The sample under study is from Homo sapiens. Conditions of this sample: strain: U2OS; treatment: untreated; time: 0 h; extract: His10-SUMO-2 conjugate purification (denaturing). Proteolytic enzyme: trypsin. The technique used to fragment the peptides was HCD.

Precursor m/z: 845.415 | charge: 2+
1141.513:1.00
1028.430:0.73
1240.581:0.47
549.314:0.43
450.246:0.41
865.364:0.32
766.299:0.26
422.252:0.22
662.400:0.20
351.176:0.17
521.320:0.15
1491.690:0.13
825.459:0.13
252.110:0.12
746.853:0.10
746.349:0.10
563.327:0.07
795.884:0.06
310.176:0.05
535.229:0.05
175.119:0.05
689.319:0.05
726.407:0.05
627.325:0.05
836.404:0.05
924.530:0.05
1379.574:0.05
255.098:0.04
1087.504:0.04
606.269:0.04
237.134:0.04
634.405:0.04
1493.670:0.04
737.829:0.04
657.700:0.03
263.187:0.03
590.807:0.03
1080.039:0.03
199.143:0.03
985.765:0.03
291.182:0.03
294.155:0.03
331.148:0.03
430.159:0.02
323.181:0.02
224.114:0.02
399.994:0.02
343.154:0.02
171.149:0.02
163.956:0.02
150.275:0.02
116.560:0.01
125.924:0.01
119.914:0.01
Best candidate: VVGGHVLYVC[Carbamidomethyl]AAC[Carbamidomethyl]ER [99%]
Calculated monoisotopic mass: 1688.8127 Da
Intensity explained: 87%
Bonds covered: 11 of 14
Protein: Zinc finger and BTB domain-containing protein 4 (ZBTB4, Q9P1Z0)
Protein positions: 302-316
Precursor neutral mass: 1688.815 Da
Order not shown by the fragments: A12-E14
Matched peaks: a(2) at 171.149; y(1) at 175.119; b(2) at 199.143; int(HV) at 237.134; int(GGH) at 252.110; int(GHV) at 294.155; int(VGGH) at 351.176; a(5) at 422.252; b(5) at 450.246; a(6) at 521.320; y(4) at 535.229; b(6) at 549.314; y(5) at 606.269; a(7) at 634.405; b(7) at 662.400; y(11)²⁺ at 689.319; y(13)-NH3²⁺ at 737.829; y(13)²⁺ at 746.349; y(13)²⁺ iso1 at 746.853; y(6) at 766.299; y(14)²⁺ at 795.884; b(8) at 825.459; prec-H2O²⁺ at 836.404; y(7) at 865.364; b(9) at 924.530; y(8) at 1028.430; y(9) at 1141.513; y(10) at 1240.581; y(13) at 1491.690